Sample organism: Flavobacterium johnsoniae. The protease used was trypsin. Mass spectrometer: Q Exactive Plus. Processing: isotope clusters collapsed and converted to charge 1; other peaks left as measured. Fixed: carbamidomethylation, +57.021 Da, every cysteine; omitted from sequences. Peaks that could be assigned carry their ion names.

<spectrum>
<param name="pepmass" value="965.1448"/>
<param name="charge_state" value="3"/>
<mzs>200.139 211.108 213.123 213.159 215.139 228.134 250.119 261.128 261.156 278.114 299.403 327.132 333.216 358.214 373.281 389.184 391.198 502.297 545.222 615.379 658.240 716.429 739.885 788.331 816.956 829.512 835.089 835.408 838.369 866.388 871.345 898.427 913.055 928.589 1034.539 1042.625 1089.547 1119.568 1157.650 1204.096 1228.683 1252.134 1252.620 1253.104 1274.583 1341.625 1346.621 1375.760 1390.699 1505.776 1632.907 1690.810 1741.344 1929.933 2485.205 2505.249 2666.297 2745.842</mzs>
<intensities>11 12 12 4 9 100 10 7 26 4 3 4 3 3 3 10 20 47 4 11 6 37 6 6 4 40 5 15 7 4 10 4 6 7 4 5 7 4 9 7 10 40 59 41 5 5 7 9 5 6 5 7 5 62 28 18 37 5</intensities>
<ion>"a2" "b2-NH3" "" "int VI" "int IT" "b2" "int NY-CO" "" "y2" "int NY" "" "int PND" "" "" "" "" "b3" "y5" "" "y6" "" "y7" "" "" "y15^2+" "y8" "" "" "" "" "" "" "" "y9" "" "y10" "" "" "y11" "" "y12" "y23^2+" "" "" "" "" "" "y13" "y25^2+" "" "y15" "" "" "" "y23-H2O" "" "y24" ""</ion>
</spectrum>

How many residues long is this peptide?
26 amino acid residues.

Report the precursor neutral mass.
2892.413 Da = 3 × (m/z − 1.00728).

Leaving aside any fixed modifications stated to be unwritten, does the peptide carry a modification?
No modification to report.

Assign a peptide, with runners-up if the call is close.
INYPNDSEDNVKEFADNVITIGAINK
ID confidence: high
Close rivals: -

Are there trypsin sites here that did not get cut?
The sequence shows 1: after K12.

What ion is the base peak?
That's b2 at m/z 228.134, in other words the first 2 residues (IN), charge 1+.